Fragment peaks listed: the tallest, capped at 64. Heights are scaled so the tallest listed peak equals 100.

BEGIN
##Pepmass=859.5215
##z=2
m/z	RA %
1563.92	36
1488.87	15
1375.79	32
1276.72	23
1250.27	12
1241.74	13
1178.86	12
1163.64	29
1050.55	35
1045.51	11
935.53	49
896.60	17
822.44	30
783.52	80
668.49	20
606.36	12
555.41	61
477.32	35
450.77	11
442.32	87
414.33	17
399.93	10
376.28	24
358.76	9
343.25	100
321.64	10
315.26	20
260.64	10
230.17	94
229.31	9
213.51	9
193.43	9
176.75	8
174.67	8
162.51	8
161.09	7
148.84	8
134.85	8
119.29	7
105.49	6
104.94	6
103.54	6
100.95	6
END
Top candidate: [TMT6plex]-LVLLDLSEETK[TMT6plex] (confidence 99%)
Elemental formula: C72[13C]8H138N14[15N]2O24 | Precursor mass error: +0.3 ppm | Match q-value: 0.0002 | Protein match: UEV and lactate/malate dehyrogenase domains (UEVLD, A0A8P0SEE3) | Organism: Canis lupus | Residues whose order the peaks leave open: S7-E8
Matched peaks: [(230.17, "cleaved tag"), (315.26, "a1"), (343.25, "b1"), (376.28, "y1"), (414.33, "a2"), (442.32, "b2"), (477.32, "y2"), (555.41, "b3"), (606.36, "y3"), (668.49, "b4"), (783.52, "b5"), (822.44, "y5"), (896.60, "b6"), (935.53, "y6"), (1050.55, "y7"), (1163.64, "y8"), (1276.72, "y9"), (1375.79, "y10")]

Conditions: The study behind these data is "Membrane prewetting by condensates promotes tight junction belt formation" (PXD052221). Organism of origin: Canis lupus familiaris. The sample: strain: MDCK-II. Protease used: trypsin. Measurements were performed with Orbitrap Fusion Lumos as the instrument.